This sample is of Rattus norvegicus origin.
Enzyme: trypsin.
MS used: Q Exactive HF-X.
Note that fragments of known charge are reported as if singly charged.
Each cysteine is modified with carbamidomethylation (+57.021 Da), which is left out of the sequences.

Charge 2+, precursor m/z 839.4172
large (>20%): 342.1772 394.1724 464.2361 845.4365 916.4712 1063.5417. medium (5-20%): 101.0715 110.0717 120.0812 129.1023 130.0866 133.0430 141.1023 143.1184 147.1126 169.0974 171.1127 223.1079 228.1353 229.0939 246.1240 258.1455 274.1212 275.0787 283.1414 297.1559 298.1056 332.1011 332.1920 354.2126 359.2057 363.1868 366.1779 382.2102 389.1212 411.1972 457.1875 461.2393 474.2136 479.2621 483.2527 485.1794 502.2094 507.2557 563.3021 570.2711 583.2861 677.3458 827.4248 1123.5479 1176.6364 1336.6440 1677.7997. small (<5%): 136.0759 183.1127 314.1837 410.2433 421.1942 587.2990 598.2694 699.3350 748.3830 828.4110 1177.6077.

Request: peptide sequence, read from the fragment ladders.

A precursor at m/z 839.4172 with charge 2+ means a neutral mass of 1676.820 Da.

Series: y; read from: C-terminus; start: water plus a proton (19.018):
y1 147.1126: +128.0948 = K
y3 363.1868: +216.0742 = possibly D + T, or E + S
y4 464.2361: +101.0493 = T
y5 563.3021: +99.0660 = V
y6 677.3458: +114.0437 = N
y7 748.3830: +71.0372 = A
y8 845.4365: +97.0535 = P
y9 916.4712: +71.0347 = A
y10 1063.5417: +147.0705 = F
y12 1336.6440: +273.1023 = possibly C(+57.02) + L/I, or S + W
How far from the last y ion to MH+? 341.18 = an unread stretch

b-ion series, N-terminus onward, starting at 1.007 (a proton):
b2 171.1127: +170.1054 = possibly A + V, or G + L/I
b3 228.1353: +57.0226 = G
b4 342.1772: +114.0419 = N
b5 502.2094: +160.0322 = C(+57.02)

Joining the ladders at b 502.2094 and y 1063.5417: 113.08 = L/I

Combined: (170.1054 Da)GNCLFAPANVT(216.0742 Da)K. These steps give only the mass of each gap. Each L may be isoleucine.

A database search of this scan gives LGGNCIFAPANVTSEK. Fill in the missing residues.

170.1054 = LG (calculated 170.106)
216.0742 = SE (calculated 216.075)
Peptide mass: 1676.819 Da (calculated).

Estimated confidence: high
Fragment assignments: {"y1": 147.1126, "y3": 363.1868, "y4": 464.2361, "y5": 563.3021, "y6": 677.3458, "y7": 748.3830, "y8": 845.4365, "y9": 916.4712, "y10": 1063.5417, "y12": 1336.6440, "b2": 171.1127, "b3": 228.1353, "b4": 342.1772, "b5": 502.2094, "y1-H2O": 129.1023, "y1-NH3": 130.0866, "y2-H2O": 258.1455, "y8-H2O": 827.4248, "y8-NH3": 828.4110, "b5-NH3": 485.1794, "b6-NH3": 598.2694, "a2": 143.1184, "a4": 314.1837, "a5": 474.2136, "int AP-CO": 141.1023, "int AP": 169.0974, "int GGN": 229.0939, "int CI": 274.1212, "int NC": 275.0787, "int PAN": 283.1414, "int GNC": 332.1011, "int PANV": 382.2102, "int GGNC": 389.1212, "int PANVT": 483.2527, "immonium F": 120.0812, "immonium C(cam)": 133.0430}